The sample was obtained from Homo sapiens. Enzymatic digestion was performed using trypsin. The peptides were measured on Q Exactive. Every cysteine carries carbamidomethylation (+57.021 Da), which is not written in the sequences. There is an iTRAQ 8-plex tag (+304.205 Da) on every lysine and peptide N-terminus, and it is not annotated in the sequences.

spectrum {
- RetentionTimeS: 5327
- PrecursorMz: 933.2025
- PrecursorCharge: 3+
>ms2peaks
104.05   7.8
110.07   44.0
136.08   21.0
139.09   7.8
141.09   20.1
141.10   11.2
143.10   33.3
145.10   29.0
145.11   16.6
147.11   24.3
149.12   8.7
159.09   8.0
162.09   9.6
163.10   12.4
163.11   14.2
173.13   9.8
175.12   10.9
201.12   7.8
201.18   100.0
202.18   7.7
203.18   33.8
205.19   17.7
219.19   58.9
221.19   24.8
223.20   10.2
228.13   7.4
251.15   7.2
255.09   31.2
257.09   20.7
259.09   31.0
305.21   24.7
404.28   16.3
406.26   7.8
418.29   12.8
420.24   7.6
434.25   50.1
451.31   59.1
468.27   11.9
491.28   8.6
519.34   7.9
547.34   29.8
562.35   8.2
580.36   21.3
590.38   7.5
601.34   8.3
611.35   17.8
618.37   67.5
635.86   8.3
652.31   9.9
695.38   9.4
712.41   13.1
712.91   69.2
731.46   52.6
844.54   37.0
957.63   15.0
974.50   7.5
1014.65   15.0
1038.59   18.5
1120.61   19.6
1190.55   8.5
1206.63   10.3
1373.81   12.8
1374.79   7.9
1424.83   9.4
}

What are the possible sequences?
ELAILLGMLDPAEKDEK, probability 99%

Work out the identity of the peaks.
104.05 imm(M), 406.26 a(1), 434.25 b(1), 451.31 y(1), 519.34 a(2), 547.34 b(2), 562.35 y(2)-18, 580.36 y(2), 590.38 a(3), 618.37 b(3), 695.38 y(3), 712.91 y(7)(2+), 731.46 b(4), 844.54 b(5), 957.63 b(6), 1014.65 b(7), 1373.81 b(10), 1424.83 y(7)

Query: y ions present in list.
y1, y2, y3 and y7.

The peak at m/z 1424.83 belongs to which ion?
The peak at m/z 1424.83 is y(7): the last 7 residues (PAEKDEK), charge 1+.

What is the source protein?
Peroxiredoxin-6 (PRDX6, P30041), residues 109 to 125.